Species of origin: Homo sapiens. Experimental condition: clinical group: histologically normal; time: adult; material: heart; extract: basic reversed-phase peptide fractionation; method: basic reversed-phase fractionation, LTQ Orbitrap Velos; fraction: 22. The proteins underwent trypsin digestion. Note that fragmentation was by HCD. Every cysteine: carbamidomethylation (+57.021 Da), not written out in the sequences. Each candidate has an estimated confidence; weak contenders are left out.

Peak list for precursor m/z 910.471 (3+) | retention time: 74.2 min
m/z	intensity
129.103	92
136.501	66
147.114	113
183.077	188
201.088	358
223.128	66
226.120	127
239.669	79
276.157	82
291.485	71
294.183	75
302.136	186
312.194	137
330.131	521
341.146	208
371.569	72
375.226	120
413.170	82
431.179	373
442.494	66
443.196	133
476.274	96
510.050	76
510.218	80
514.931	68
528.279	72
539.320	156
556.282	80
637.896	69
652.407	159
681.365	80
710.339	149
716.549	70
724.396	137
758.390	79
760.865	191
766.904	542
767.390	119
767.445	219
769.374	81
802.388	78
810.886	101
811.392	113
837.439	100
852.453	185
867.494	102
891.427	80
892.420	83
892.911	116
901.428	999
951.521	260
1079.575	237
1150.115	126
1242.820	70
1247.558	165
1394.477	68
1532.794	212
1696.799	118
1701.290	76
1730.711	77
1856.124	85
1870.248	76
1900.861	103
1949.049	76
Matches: {"(+42.01)-SAETPITLNIDPQDLQVQTFTVEK": "99%"}
Formula: C120H193N29O43 | Share of listed intensity explained: 53% | Backbone bonds with an ion: 12 of 23 | Protein match: Catenin alpha-3 (CTNNA3, Q9UI47) | Protein positions: 2-25 | Organism: Homo sapiens | Precursor neutral mass: 2728.391 Da
Fragment ions: [(129.103, "y1-H2O"), (147.114, "y1"), (183.077, "b2-H2O"), (201.088, "b2"), (226.120, "internal-PQ"), (276.157, "y2"), (294.183, "internal-TPI-H2O"), (302.136, "a3"), (312.194, "internal-TPI"), (330.131, "b3"), (341.146, "internal-DPQ"), (375.226, "y3"), (413.170, "b4-H2O"), (431.179, "b4"), (476.274, "y4"), (510.218, "b5-H2O"), (539.320, "internal-PITLN"), (652.407, "internal-PITLNI"), (724.396, "y6"), (758.390, "y13-NH3++"), (766.904, "y13++"), (837.439, "b8-H2O"), (852.453, "y7"), (951.521, "y8"), (1079.575, "y9"), (1150.115, "y20++"), (1532.794, "y13")]